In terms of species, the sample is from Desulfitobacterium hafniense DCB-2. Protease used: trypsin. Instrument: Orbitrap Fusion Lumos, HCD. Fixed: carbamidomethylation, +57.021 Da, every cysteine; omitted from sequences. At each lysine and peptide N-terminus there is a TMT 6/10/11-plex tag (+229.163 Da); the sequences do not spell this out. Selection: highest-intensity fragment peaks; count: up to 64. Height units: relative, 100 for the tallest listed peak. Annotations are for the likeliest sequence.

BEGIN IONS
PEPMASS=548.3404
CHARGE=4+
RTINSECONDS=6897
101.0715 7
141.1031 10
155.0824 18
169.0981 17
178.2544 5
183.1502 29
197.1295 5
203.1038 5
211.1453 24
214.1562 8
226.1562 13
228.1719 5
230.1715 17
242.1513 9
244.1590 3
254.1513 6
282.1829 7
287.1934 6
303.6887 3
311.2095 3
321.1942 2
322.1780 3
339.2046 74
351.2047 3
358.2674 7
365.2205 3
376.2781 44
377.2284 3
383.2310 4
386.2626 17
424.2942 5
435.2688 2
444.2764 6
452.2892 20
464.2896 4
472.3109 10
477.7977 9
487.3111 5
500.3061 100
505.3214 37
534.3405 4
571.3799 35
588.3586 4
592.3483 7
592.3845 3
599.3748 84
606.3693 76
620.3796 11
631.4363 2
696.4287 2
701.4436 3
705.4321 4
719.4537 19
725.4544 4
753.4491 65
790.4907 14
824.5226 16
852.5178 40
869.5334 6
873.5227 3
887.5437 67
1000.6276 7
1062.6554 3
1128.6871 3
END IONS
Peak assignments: Q immonium 101.07, int PA-CO 141.10, int PG 155.08, int PA 169.10, int PI-CO 183.15, int VP 197.13, int PI 211.15, int IQ-CO 214.16, cleaved tag 230.17, int IQ 242.15, y2-H2O(2+) 244.16, int VPG 254.15, int LPA 282.18, b1 287.19, y3(2+) 303.69, int PIQ 339.20, int PGVP 351.20, a2 358.27, y1 376.28, int PAIT 383.23, b2 386.26, y6-H2O(2+) 435.27, y6(2+) 444.28, int PIQL 452.29, int PGVPI 464.29, a3 472.31, y2-H2O 487.31, b3 500.31, y2 505.32, a4 571.38, y3-H2O 588.36, int PGVPIQ 592.35, b4 599.37, y3 606.37, int PIQLPA 620.38, b5 696.43, y4-H2O 701.44, y4 719.45, a6 725.45, b6 753.45, y5 790.49, a7 824.52, b7 852.52, y6-H2O 869.53, y6 887.54, y7 1000.63, b9 1062.66, y8 1128.69
Possible peptides:
* GVNVPGVPIQLPAITEK (99%)
Formula: C95[13C]8H174N22[15N]2O27 | Calculated mass: 2189.3189 Da | Mass error: +6.2 ppm | Intensity explained: 93% | Cleavages seen: 15 of 16 | Species: Desulfitobacterium hafniense | Measured neutral mass: 2189.332 Da